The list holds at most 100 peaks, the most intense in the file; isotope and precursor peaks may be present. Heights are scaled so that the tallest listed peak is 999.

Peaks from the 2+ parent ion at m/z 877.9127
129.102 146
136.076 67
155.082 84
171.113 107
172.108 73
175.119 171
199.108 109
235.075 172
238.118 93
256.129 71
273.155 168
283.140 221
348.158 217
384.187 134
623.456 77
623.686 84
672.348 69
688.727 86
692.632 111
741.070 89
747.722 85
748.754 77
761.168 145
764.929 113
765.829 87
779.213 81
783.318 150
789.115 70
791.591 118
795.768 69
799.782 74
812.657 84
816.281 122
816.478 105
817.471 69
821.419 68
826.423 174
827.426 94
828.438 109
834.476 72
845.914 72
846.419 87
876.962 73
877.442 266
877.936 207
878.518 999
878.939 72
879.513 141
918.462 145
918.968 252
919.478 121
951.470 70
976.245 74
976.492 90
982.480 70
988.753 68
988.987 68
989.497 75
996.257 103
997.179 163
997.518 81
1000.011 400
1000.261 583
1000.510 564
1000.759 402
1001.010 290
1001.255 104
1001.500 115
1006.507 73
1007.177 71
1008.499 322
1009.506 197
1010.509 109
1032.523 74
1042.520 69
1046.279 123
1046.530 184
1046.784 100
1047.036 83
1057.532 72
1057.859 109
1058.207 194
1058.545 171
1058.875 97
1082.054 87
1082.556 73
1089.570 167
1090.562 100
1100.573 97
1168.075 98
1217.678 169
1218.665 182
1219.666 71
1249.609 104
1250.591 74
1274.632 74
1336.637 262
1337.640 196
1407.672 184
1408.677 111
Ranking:
#1 M(ox)SLASC(cam)GTDWDIVRK (confidence 90%)
Modifications: oxidation on M1 and carbamidomethylation on C6 | Calculated monoisotopic mass: 1753.8127 Da | Backbone bonds with an ion: 6 of 14 | Protein: Pre-mRNA-splicing factor ATP-dependent RNA helicase PRP16 (DHX38, Q92620) | Protein's organism: Homo sapiens | Precursor neutral mass: 1753.811 Da
Identified fragments: [(129.10, "y1-H2O"), (235.08, "b2"), (348.16, "b3"), (816.48, "y6"), (845.91, "prec-CH4SO^2"), (846.42, "prec-CH4SO^2 iso1"), (1089.57, "y9"), (1249.61, "y10"), (1336.64, "y11"), (1337.64, "y11 iso1"), (1407.67, "y12"), (1408.68, "y12 iso1")]

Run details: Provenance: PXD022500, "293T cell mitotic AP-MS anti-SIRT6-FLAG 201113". Species of origin: Homo sapiens. The study asks how SIRT6 and the anaphase-promoting complex (APC/C) regulate each other during mitosis. HEK293T cells stably expressing FLAG-tagged SIRT6 or an empty vector were arrested in mitosis with paclitaxel, and anti-FLAG immunoprecipitates were analysed by affinity purification mass spectrometry to find SIRT6 interaction partners. The protein sample was treated with trypsin for digestion. Fragment spectra were generated by HCD and measured on Q Exactive HF.